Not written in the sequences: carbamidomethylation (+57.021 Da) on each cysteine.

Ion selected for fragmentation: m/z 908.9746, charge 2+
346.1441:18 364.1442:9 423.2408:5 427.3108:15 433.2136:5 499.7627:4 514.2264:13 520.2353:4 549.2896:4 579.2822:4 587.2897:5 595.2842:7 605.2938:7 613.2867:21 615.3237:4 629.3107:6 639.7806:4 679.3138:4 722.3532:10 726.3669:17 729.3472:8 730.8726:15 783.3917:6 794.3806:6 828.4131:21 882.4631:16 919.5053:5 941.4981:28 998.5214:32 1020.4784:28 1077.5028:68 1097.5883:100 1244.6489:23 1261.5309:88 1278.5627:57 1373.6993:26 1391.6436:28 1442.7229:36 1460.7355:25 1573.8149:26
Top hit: SKPETGEVIGVFESLQP - high, 99%
Chemical formula: C81H129N19O28 | Calculated monoisotopic mass: 1815.9254 Da | Mass error: +5.1 ppm | Matched intensity: 46% | Bond coverage: 9 of 16 | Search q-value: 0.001 | Neutral mass: 1815.935 Da | Order not fixed by the main ion series: S1-E7, Q16-P17
Assignments: 499.7627 = b(10)++ | 613.2867 = int. PETGEV | 722.3532 = b(14)-NH3++ | 729.3472 = b(7) | 730.8726 = b(14)++ | 828.4131 = b(8) | 941.4981 = b(9) | 998.5214 = b(10) | 1097.5883 = b(11) | 1244.6489 = b(12) | 1373.6993 = b(13) | 1442.7229 = b(14)-H2O | 1460.7355 = b(14) | 1573.8149 = b(15)

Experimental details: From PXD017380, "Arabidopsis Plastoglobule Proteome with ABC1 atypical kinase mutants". The analysed material came from Arabidopsis thaliana. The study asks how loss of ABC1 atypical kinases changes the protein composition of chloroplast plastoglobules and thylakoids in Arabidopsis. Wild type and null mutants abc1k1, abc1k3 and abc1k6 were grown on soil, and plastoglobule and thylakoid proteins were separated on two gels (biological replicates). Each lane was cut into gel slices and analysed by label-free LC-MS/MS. Recorded for this sample: strain: Col-0; time: 2.5 weeks growth; medium: soil, 16 hour photoperiod. Cleavage enzyme: trypsin. Instrument of acquisition: Q Exactive.